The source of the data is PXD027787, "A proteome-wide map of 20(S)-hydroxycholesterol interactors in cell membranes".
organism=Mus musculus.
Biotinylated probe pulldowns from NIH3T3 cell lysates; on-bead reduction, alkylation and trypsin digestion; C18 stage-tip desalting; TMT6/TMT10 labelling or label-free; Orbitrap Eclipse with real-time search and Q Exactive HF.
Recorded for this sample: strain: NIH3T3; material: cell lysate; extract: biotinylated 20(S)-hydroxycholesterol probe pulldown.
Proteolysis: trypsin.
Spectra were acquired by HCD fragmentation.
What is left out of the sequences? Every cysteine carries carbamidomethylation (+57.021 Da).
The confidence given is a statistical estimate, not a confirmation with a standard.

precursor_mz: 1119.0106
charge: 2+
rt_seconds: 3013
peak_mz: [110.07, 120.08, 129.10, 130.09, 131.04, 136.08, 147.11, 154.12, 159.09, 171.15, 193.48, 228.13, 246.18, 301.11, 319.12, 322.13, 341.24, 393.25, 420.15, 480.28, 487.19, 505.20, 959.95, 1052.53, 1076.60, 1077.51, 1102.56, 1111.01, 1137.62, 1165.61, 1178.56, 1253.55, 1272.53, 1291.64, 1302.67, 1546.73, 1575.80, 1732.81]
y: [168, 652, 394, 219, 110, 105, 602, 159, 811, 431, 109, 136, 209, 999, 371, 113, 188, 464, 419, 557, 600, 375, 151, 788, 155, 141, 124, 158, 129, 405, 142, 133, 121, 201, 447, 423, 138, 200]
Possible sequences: {"[+43.0058]-SSTWWDEHLSEENLSFVK": "90%"}
Modifications: carbamylation on the N-terminus
Elemental formula: C100H141N25O34
Intensity explained: 76%
Cleavages seen: 12 of 17
Protein: Large ribosomal subunit protein uL3m (Mrpl3, Q99N95)
Position in protein: 45-62
Protein's organism: Mus musculus
Neutral mass: 2236.007 Da
Fragment matches:
- 301.11: b3-H2O
- 159.09: Imm-W
- 1052.53: y9
- 120.08: Imm-F
- 147.11: y1
- 487.19: b4-H2O
- 480.28: y4
- 393.25: y3
- 1302.67: y11
- 1546.73: y13
- 1165.61: y10
- 129.10: y1-H2O
- 505.20: b4
- 319.12: b3
- 130.09: y1-NH3
- 246.18: y2
- 1732.81: y14
- 110.07: Imm-H
- 959.95: y15 2+
- 228.13: NL internal
- 1272.53: b10
- 131.04: b1